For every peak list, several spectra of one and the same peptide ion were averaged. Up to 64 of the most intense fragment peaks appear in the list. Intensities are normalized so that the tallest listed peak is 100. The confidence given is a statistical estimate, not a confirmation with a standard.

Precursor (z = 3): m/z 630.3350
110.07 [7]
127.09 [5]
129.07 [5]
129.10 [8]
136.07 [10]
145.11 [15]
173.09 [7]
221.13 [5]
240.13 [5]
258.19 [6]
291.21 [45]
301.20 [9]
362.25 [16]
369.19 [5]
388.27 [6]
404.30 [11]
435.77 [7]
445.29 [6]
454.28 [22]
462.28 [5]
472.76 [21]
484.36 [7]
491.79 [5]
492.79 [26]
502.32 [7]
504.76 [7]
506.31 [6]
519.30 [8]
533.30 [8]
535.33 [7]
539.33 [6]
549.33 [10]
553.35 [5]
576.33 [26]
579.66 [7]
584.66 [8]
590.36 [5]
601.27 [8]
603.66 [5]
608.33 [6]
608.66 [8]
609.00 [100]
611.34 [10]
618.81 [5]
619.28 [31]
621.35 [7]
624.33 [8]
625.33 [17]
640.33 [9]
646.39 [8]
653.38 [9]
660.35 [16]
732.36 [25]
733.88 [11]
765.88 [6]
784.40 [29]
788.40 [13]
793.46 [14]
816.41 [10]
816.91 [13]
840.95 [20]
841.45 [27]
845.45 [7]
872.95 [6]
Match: (itraq4)-ITFFIDRPDM(ox)MAK(itraq4) [50%]; else (itraq4)-ITFFIDRPDMM(ox)AK(itraq4) [45%]
The fragments leave the site open.
Protein match: Aminopeptidase N (M1AAP, O96935)
Protein positions: 326-338
Matched peaks, taking the likeliest candidate: tag ion = 145.11 | b1 = 258.19 | y1 = 291.21 | y2 = 362.25 | y7-CH4SO++ = 472.76 | y7++ = 504.76 | b3 = 506.31 | b7++ = 519.30 | y4-CH4SO = 576.33 | parent-CH4SO+++ = 609.00 | y9++ = 618.81 | parent-H2O+++ = 624.33 | b9++ = 625.33 | y4 = 640.33 | b4 = 653.38 | y11-CH4SO++ = 733.88 | y11++ = 765.88 | y12-CH4SO++ = 784.40 | y6-CH4SO = 788.40 | y12++ = 816.41 | y12++ 13C = 816.91

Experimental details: The sample comes from Plasmodium falciparum. The spectra were recorded with HCD fragmentation.